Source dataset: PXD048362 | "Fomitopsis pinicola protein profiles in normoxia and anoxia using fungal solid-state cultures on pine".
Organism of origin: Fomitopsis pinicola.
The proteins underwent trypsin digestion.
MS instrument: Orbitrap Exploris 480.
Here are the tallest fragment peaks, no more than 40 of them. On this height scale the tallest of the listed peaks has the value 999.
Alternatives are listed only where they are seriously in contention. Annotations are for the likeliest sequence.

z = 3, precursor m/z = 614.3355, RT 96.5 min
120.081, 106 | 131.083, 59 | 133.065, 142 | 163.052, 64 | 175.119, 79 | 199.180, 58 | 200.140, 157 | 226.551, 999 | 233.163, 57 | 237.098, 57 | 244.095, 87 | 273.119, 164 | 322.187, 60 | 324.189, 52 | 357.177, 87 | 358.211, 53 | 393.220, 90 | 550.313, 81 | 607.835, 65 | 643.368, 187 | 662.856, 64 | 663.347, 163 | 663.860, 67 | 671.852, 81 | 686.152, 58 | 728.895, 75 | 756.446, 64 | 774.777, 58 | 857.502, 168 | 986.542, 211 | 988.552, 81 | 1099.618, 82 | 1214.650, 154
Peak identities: F immonium at 120.08 | a(2) at 131.08 | y(1) at 175.12 | internal QD at 244.10 | b(3) at 273.12 | y(5)++ at 322.19 | internal LQD at 357.18 | y(3) at 393.22 | y(9)++ at 550.31 | y(10)++ at 607.84 | y(5) at 643.37 | y(11)-H2O++ at 662.86 | y(11)-NH3++ at 663.35 | y(11)++ at 671.85 | y(6) at 756.45 | y(7) at 857.50 | y(8) at 986.54 | y(9) at 1099.62 | y(10) at 1214.65
Peptide candidates:
- ASNILQDIETLHLFAR [very high, 99%]
Modifications: none | Formula: C82H133N23O25 | Calculated mass: 1839.9843 Da | Precursor error: +0.2 ppm | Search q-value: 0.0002 | Observed mass: 1839.985 Da